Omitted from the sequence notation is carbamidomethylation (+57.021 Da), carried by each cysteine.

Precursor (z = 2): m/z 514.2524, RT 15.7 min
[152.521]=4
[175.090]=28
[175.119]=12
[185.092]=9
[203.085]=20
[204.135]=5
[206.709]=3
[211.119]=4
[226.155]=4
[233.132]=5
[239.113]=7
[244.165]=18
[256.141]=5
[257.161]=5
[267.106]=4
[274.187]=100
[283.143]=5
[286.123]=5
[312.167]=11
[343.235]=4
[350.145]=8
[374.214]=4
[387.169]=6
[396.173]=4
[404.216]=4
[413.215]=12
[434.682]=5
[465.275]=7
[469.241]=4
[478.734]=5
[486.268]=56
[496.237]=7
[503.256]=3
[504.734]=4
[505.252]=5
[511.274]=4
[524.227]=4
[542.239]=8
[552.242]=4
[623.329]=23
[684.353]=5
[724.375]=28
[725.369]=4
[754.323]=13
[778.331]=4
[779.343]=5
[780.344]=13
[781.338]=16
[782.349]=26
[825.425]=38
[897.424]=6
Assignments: 175.12 y1 +R; 274.19 y2 +V; 486.27 y4 +PD; 623.33 y5 +H; 312.17 y5 2+; 724.38 y6 +T; 825.43 y7 +T; 413.22 y7 2+; 478.73 y8 2+ +M; 203.09 b2 +AM; 542.24 b5 +TTH; 754.32 b7 +PD; 257.16 y2-NH3; 469.24 y4-NH3; 286.12 b3-H2O; 387.17 b4-H2O; 524.23 b5-H2O; 175.09 a2; 505.25 precursor-H2O 2+; 211.12 internal TH-CO; 239.11 internal TH; 350.15 internal HPD
Possible sequences:
1) AMTTHPDVR | near certain, 99%
Backbone bonds with an ion: 7 of 8
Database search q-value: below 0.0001
Residues the ladder does not order: P6-D7

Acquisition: Sample: Aquifex aeolicus. Sample conditions: strain: VF5; material: cells; medium: SME mineral medium with thiosulfate under H2/CO2; time: late exponential phase; extract: total protein extract (5% SDS), S-Trap digestion. Proteins were digested with trypsin. Instrument used: Q Exactive. Fragmentation used: HCD.